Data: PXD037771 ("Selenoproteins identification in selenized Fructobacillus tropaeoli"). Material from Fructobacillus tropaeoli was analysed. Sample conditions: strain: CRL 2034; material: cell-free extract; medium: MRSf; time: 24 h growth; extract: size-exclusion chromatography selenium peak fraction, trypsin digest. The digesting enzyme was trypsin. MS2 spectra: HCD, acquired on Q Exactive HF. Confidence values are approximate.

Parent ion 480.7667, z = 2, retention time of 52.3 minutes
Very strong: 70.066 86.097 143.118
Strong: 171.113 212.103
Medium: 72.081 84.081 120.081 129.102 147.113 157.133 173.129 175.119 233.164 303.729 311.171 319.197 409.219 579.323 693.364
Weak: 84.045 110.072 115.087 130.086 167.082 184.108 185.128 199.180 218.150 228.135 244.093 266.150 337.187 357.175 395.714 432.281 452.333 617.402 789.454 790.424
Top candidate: GLPNVASFR
Match probability: 99%
Modified residues: none | Molecular formula: C43H69N13O12 | Matched intensity: 76% | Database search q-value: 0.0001 | Taxon: Fructobacillus tropaeoli | Neutral mass: 959.519 Da
Peaks accounted for:
* 86.097 = L/I immonium
* 143.118 = a2
* 70.066 = P immonium
* 212.103 = PN internal
* 171.113 = b2
* 120.081 = F immonium
* 693.364 = y6
* 579.323 = y5
* 409.219 = y3
* 72.081 = V immonium
* 311.171 = PNV internal
* 175.119 = y1
* 790.424 = y7
* 184.108 = PN-CO internal
* 395.714 = y7^2+